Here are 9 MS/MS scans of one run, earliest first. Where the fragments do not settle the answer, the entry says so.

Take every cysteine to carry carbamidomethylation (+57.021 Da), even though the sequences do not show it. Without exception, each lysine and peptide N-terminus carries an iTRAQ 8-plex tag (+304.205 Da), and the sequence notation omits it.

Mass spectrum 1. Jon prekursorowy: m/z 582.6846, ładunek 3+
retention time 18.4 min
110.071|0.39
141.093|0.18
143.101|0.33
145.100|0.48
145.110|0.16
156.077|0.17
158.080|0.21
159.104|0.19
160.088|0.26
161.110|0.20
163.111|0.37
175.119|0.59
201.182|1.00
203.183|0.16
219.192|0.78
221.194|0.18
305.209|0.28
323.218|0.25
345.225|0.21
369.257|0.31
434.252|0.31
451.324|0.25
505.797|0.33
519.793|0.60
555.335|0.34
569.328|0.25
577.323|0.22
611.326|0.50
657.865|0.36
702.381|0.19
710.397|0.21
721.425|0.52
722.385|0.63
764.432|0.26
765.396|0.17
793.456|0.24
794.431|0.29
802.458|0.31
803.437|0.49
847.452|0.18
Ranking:
* KATAEGEK (0.55)
Explained peaks:
451.324 → y1
369.257 → b1++
555.335 → b5++

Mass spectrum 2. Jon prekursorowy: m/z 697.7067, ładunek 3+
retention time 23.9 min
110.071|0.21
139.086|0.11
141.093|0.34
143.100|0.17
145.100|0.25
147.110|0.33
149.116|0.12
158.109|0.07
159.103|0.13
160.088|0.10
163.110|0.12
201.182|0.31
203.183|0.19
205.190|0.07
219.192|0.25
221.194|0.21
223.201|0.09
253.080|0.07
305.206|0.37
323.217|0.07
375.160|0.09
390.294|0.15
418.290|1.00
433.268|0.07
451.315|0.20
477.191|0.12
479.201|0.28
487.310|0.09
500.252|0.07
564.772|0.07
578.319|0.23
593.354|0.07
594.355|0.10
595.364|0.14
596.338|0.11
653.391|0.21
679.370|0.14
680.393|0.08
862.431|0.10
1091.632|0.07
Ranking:
* HDAAYHEEGINVK (0.90)
PTMs: only the fixed ones
Error: -1.1 ppm
Matched intensity: 9%
Explained peaks:
451.315 → y1
862.431 → b5
500.252 → b6++
564.772 → b7++
110.071 → Imm-H

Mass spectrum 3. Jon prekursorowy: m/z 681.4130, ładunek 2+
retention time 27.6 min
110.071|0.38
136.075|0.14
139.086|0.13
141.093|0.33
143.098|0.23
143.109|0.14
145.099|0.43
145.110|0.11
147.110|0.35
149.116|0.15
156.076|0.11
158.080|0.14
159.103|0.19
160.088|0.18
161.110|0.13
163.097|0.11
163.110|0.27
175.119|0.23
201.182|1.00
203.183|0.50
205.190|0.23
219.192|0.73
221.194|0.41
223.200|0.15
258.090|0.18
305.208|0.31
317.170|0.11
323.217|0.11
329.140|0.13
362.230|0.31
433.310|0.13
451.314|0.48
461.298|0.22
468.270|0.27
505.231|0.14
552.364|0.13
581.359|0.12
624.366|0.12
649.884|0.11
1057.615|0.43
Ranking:
* GVYSVTK (0.95)
PTMs: only the fixed ones
Error: -4.5 ppm
Matched intensity: 18%
From protein: Putative calcyphosin-like protein (C7M84_011530, A0A3R7Q743)
Protein positions: 155-161
Explained peaks:
451.314 → y1
552.364 → y2
362.230 → b1
461.298 → b2
624.366 → b3
433.310 → a2
136.075 → Imm-Y
305.208 → cleaved tag

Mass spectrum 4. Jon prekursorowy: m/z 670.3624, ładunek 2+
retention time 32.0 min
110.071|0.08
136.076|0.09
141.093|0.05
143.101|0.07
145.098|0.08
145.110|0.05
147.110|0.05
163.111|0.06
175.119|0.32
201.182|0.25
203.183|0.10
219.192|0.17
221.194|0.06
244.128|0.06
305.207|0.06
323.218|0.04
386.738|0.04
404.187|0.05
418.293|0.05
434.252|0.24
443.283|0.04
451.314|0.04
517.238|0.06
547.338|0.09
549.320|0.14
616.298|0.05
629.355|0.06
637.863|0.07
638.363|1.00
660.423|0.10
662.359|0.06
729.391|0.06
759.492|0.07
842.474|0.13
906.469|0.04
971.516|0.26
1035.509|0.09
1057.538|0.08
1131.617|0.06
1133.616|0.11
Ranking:
* ELLVSM(+15.99)GDR (0.99)
PTMs: oxidation on M6
Error: -1.3 ppm
Matched intensity: 46%
From protein: Putative myosin regulatory light chain 2 smooth muscle (C7M84_016912, A0A423SLL0)
Protein positions: 125-133
Explained peaks:
175.119 → y1
906.469 → y8
434.252 → b1
547.338 → b2
660.423 → b3
759.492 → b4
517.238 → y5-CH4SO
729.391 → y7-CH4SO
842.474 → y8-CH4SO
638.363 → p-CH4SO++

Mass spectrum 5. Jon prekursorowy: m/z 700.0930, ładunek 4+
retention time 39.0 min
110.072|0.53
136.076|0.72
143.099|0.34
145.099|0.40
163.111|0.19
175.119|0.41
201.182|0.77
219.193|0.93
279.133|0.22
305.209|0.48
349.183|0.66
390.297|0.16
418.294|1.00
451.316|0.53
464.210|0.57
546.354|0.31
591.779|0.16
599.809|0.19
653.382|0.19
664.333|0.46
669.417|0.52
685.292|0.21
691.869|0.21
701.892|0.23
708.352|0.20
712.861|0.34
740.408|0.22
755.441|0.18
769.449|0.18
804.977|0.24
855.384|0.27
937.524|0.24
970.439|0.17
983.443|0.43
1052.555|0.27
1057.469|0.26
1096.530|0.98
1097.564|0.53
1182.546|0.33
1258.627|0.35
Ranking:
* IVHDPSMNEPYFYCSSDK (0.90)
PTMs: only the fixed ones
Error: +2.9 ppm
Matched intensity: 32%
Explained peaks:
451.316 → y1
653.382 → y3
740.408 → y4
418.294 → b1
769.449 → b4
599.809 → b8++
664.333 → b9++
712.861 → b10++
390.297 → a1
110.072 → Imm-H
136.076 → Imm-Y
305.209 → cleaved tag
Likely also present: LQYLDDSSR (2+, m/z 700.87): y1 175.119, y3 349.183, y4 464.210, b2 546.354, y7 855.384, b5 937.524, y8 983.443, b6 1052.555

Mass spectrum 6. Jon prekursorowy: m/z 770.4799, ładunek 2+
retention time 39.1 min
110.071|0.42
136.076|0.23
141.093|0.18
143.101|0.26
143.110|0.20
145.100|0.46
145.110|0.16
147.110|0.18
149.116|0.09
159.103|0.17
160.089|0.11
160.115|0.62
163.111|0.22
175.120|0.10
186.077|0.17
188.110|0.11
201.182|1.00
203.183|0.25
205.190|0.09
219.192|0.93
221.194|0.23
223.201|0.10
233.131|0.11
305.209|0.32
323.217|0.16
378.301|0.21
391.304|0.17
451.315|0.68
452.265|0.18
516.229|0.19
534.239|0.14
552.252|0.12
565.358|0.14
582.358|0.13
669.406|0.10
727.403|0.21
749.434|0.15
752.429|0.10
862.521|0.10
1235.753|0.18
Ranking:
* TTIELLNK (0.90)
PTMs: only the fixed ones
Error: -2.6 ppm
Matched intensity: 11%
From protein: Glutaredoxin-3 (C7M84_002948, A0A3R7P8B4)
Protein positions: 312-319
Explained peaks:
451.315 → y1
565.358 → y2
749.434 → b4
862.521 → b5

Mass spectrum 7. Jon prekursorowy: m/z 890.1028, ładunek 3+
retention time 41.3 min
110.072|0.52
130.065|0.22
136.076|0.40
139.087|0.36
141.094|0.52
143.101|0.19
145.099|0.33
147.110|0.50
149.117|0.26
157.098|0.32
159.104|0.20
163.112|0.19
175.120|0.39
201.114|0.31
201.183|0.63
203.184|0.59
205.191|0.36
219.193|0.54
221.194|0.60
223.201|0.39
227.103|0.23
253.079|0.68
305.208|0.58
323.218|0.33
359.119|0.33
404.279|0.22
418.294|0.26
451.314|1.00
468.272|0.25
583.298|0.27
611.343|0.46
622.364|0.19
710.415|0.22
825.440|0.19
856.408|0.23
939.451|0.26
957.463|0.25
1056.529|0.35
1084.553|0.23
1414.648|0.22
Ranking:
* YDSWTVQDDVAGTTDVCK (0.99)
PTMs: only the fixed ones
Error: -3.1 ppm
Matched intensity: 36%
From protein: Uncharacterized protein (C7M84_009699, A0A423T608)
Protein positions: 111-128
Explained peaks:
451.314 → y1
611.343 → y2
710.415 → y3
825.440 → y4
1084.553 → y7
468.272 → b1
583.298 → b2
856.408 → b4
957.463 → b5
1056.529 → b6
1414.648 → b9
939.451 → b5-H2O
359.119 → int(QDD)
136.076 → Imm-Y
305.208 → cleaved tag

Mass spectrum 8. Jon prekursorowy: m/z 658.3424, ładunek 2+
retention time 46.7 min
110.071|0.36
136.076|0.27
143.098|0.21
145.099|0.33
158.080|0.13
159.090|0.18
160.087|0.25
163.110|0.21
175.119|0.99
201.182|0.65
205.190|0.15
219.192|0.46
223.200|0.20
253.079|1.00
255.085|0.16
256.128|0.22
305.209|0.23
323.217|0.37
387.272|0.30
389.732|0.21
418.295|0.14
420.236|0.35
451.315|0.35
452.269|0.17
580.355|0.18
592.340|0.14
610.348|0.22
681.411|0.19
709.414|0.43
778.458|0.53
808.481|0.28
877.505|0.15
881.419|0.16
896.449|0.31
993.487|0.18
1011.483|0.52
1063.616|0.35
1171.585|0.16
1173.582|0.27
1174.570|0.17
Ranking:
* DMCLGFLR (0.90)
PTMs: only the fixed ones
Error: -2.2 ppm
Matched intensity: 15%
From protein: HD phosphohydrolase-like (C7M84_009691, A0A3R7MXG5)
Protein positions: 144-151
Explained peaks:
175.119 → y1
896.449 → y7
420.236 → b1
881.419 → b5
Likely also present: FGTVVSVSIPTEK (3+, m/z 658.05): y1 451.315, b3 610.348, y3 681.411, b4 709.414, y4 778.458

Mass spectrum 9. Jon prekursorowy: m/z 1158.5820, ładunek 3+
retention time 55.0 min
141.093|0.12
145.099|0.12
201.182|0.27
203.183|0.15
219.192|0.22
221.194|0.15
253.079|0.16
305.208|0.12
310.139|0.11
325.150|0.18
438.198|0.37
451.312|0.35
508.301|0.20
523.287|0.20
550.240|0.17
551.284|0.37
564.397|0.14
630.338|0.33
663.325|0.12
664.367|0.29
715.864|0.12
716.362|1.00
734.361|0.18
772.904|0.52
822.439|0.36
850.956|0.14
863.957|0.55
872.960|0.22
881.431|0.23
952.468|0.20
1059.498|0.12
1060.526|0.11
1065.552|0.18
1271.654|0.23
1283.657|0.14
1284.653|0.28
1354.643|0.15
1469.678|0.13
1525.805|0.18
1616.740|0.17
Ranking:
* YKDEDGDLVTIFDSSDLAFAIQCSR (0.99)
PTMs: only the fixed ones
Error: -1.2 ppm
Matched intensity: 50%
From protein: PB1 domain-containing protein (C7M84_013130, A0A3R7M6U5)
Protein positions: 129-153
Explained peaks:
550.240 → y4
663.325 → y5
734.361 → y6
881.431 → y7
952.468 → y8
1065.552 → y9
1354.643 → y12
1469.678 → y13
1616.740 → y14
508.301 → b3++
630.338 → b5++
716.362 → b7++
772.904 → b8++
822.439 → b9++
872.960 → b10++
863.957 → b10-H2O++

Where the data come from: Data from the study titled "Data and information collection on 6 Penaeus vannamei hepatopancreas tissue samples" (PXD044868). The sample comes from Penaeus vannamei. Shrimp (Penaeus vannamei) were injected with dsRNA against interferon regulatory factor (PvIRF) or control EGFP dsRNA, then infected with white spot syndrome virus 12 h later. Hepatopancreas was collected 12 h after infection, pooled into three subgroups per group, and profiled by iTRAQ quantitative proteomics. Sample conditions: material: hepatopancreas; treatment: white spot syndrome virus infection; time: 12 h post infection. The protein sample was treated with trypsin for digestion. These spectra were measured on Q Exactive HF.